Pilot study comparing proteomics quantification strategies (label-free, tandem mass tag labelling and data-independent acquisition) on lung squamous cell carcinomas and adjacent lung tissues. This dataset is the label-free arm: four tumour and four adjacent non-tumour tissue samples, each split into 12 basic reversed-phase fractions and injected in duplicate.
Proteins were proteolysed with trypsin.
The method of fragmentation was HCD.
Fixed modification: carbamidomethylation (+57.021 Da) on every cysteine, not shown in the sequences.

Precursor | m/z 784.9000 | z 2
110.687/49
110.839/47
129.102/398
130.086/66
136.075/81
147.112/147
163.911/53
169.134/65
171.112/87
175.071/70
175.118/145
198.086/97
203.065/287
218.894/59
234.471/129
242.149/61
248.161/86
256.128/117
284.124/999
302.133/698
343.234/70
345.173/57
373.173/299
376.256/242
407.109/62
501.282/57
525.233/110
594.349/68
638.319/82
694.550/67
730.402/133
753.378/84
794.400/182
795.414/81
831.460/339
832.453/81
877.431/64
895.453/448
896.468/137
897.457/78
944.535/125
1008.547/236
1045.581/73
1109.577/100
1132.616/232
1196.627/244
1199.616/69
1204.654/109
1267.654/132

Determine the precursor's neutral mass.
The m/z less the proton mass (1.00728), all multiplied by 2, is 1567.785 Da.

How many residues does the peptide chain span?
15 amino acid residues.

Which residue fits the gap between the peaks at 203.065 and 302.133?
Delta = 99.068; match: valine (V) (residue mass 99.068).

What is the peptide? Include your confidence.
#1 DSVASTITGVM[Oxidation]DKTK, probability 90%

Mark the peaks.
  129.10 y_1-H2O
  130.09 y_1-NH3
  147.11 y_1
  171.11 VA internal
  175.07 a_2
  203.07 b_2
  248.16 y_2
  284.12 b_3-H2O
  302.13 b_3
  373.17 b_4
  376.26 y_3
  638.32 y_5
  794.40 y_7
  831.46 y_8-CH4SO
  877.43 y_8-H2O
  895.45 y_8
  944.54 y_9-CH4SO
  1008.55 y_9
  1045.58 y_10-CH4SO
  1109.58 y_10
  1132.62 y_11-CH4SO
  1196.63 y_11
  1267.65 y_12

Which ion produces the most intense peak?
Ion: b_3-H2O. m/z: 284.124. Corresponds to the first 3 residues (DSV), charge 1+ after loss of water.

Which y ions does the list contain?
y1, y2, y3, y5, y7, y8, y9, y10, y11 and y12.

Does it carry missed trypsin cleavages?
1: after K13.

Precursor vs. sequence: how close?
The calculated m/z comes out at 784.8954, for an error of +5.8 ppm.